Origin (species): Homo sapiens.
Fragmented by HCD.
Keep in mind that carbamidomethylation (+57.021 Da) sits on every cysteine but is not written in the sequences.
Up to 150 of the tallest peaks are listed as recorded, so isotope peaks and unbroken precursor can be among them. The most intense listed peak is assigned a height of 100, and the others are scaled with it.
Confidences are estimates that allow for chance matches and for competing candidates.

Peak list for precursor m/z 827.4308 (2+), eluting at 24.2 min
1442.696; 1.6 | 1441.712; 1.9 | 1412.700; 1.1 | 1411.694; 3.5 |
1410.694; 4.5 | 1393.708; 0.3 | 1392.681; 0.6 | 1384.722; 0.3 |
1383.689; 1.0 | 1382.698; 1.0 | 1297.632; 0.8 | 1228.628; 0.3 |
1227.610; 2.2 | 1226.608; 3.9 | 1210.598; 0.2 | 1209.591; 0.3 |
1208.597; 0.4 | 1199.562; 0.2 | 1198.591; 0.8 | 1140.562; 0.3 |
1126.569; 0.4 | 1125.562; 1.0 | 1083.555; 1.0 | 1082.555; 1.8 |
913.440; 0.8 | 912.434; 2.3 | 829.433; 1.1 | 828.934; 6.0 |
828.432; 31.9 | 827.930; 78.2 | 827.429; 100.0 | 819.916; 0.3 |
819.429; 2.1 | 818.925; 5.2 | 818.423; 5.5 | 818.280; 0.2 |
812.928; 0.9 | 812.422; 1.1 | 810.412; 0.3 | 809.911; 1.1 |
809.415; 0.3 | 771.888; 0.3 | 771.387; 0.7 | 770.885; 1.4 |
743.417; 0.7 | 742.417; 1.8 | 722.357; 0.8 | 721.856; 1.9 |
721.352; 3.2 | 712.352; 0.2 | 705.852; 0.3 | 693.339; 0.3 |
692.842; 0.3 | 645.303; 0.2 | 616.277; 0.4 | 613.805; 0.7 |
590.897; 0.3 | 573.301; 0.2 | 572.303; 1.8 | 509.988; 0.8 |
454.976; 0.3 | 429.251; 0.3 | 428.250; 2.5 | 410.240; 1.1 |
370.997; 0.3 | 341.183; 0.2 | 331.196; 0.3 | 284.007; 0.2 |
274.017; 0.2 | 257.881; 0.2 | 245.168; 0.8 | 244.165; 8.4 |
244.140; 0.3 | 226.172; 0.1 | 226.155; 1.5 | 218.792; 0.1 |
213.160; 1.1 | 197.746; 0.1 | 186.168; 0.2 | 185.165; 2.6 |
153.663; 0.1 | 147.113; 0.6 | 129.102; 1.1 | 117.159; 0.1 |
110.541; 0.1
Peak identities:
m/z 129.102: y1-H2O+
m/z 147.113: y1+
m/z 185.165: a2+
m/z 186.168: a2+ isotope
m/z 213.160: b2+
m/z 226.155: y2-H2O+
m/z 244.165: y2+
m/z 245.168: y2+ isotope
m/z 331.196: y3+
m/z 410.240: b5-H2O+
m/z 428.250: b5+
m/z 429.251: b5+ isotope
m/z 572.303: y6+
m/z 573.301: y6+ isotope
m/z 613.805: b14++
m/z 692.842: y15++
m/z 693.339: y15++ isotope
m/z 705.852: b16++
m/z 712.352: y16-H2O++
m/z 721.352: y16++
m/z 721.856: y16++ isotope
m/z 722.357: y16++ 2nd isotope
m/z 742.417: b8+
m/z 743.417: b8+ isotope
m/z 770.885: y17++
m/z 771.387: y17++ isotope
m/z 771.888: y17++ 2nd isotope
m/z 818.423: precursor-H2O++
m/z 818.925: precursor-H2O++ isotope
m/z 819.429: precursor-H2O++ 2nd isotope
m/z 827.429: precursor++
m/z 827.930: precursor++ isotope
m/z 828.432: precursor++ 2nd isotope
m/z 828.934: precursor++ 3rd isotope
m/z 912.434: y10+
m/z 913.440: y10+ isotope
m/z 1082.555: b12+
m/z 1083.555: b12+ isotope
m/z 1125.562: y12+
m/z 1126.569: y12+ isotope
m/z 1208.597: b14-H2O+
m/z 1209.591: b14-H2O+ isotope
m/z 1210.598: b14-H2O+ 2nd isotope
m/z 1226.608: b14+
m/z 1227.610: b14+ isotope
m/z 1297.632: y14+
m/z 1382.698: a16+
m/z 1383.689: a16+ isotope
m/z 1392.681: b16-H2O+
m/z 1410.694: b16+
m/z 1411.694: b16+ isotope
m/z 1412.700: b16+ 2nd isotope
m/z 1441.712: y16+
First choice: LVGSATGRPGGEGSPSPK (confidence 0.99)
Modifications: none
Elemental formula: C69H116N22O25
Calculated monoisotopic mass: 1652.8482 Da
Bonds covered: 12 of 17
Protein: Serine/threonine-protein kinase PAK 6 (PAK6, Q9NQU5)
Organism: Homo sapiens
Residues the ladder does not order: G7-R8, P9-E12, G13-S14